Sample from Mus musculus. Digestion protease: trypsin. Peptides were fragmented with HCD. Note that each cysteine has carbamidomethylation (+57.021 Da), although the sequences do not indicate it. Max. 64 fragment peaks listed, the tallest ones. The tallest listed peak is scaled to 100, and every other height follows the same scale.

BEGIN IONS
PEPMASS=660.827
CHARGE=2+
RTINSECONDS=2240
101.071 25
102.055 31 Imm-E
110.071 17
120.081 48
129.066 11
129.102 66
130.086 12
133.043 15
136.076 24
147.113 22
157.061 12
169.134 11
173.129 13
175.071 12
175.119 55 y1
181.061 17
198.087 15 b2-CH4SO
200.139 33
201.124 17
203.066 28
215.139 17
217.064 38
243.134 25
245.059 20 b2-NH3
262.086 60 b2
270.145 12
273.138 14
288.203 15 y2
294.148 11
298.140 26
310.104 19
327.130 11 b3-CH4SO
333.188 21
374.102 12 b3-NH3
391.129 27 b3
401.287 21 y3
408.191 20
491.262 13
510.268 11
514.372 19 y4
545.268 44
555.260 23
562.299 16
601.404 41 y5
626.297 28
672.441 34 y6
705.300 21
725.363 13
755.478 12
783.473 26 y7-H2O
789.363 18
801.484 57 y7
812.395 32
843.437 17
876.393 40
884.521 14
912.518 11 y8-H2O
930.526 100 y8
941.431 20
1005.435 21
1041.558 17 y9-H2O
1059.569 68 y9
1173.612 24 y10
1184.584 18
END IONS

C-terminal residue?
Arginine (R)

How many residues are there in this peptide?
It contains 11 residues.

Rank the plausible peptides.
M[Oxidation]NEET[Formyl]ASLLLR
Confidence: 90%
Alternatives: none in contention

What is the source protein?
Carboxylesterase 1C (Ces1c, P23953), residues 360 to 370; number of other genes with the same peptide: 1.